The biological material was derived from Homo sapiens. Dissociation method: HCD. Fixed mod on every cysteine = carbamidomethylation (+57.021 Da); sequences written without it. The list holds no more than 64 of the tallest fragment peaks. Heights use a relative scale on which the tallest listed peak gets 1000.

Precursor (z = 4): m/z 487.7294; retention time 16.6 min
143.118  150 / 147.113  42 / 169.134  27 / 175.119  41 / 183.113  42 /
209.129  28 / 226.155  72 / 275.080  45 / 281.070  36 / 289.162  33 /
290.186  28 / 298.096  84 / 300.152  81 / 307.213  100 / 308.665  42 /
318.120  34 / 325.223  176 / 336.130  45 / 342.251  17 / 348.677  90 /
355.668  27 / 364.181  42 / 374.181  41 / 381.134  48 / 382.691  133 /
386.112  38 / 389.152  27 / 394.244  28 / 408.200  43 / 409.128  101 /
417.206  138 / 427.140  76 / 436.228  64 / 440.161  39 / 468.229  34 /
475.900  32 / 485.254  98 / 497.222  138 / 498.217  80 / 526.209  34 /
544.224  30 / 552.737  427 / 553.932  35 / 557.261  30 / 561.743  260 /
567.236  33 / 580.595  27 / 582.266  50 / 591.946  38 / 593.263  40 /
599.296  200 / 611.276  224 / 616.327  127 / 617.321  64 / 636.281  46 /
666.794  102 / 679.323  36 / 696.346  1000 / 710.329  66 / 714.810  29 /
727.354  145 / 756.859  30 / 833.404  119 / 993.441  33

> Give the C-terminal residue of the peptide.
Arginine, R.

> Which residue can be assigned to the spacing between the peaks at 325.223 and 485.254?
The gap comes to 160.031. The residue that fits is cysteine (C) with carbamidomethylation, residue mass 160.031.

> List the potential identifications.
KPVCNQVECHPYFNR 99%

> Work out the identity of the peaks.
y1+: 175.119
y2+: 289.162
y3+: 436.228
y5+: 696.346
y5++: 348.677
y6+: 833.404
y6++: 417.206
y7+: 993.441
y7++: 497.222
y8++: 561.743
y9++: 611.276
b2+: 226.155
b3+: 325.223
b4+: 485.254
b5+: 599.296
b5++: 300.152
b6+: 727.354
b6++: 364.181
y5-NH3+: 679.323
y8-H2O++: 552.737
b2-NH3+: 209.129
b3-H2O+: 307.213
b4-NH3+: 468.229
b5-NH3+: 582.266
b6-NH3+: 710.329
b6-NH3++: 355.668
b11-NH3++: 666.794
internal-CN: 275.080
internal-CH: 298.096
internal-VEC: 389.152
internal-ECH-H2O: 409.128
internal-ECH: 427.140
internal-VECH: 526.209

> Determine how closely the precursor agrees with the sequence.
A theoretical m/z of 487.7293 puts the error at +0.3 ppm.

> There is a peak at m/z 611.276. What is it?
That peak, m/z 611.276, is y9++: the last 9 residues (VECHPYFNR), charge 2+.

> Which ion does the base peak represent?
m/z 696.346 is due to y5+, that is, the last 5 residues (PYFNR), charge 1+.